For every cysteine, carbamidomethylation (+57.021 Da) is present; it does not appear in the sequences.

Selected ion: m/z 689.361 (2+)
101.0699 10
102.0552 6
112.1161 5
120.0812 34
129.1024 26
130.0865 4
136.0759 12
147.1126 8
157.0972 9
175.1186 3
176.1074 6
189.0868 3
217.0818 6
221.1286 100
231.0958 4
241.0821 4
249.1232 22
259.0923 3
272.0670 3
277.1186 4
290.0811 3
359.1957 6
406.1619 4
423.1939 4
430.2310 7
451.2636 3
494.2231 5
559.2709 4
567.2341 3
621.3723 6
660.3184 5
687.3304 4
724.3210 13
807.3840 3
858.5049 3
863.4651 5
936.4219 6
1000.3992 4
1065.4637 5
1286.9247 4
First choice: TDGLQNQGIIYR
Reliability: high
Other contenders: none close
Modifications: none
Intensity explained: 13%
Bonds covered: 5 of 11
Source protein: prolyl oligopeptidase (TPE_2515, S5ZQQ2)
Protein positions: 110-121
Explained peaks: 101.0699 = imm(Q); 136.0759 = imm(Y); 175.1186 = y1; 189.0868 = a2; 217.0818 = b2; 451.2636 = y3; 621.3723 = y5; 863.4651 = y7

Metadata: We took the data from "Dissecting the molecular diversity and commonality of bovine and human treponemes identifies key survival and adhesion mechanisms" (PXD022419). Proteins were proteolysed with trypsin. Instrument: Q Exactive.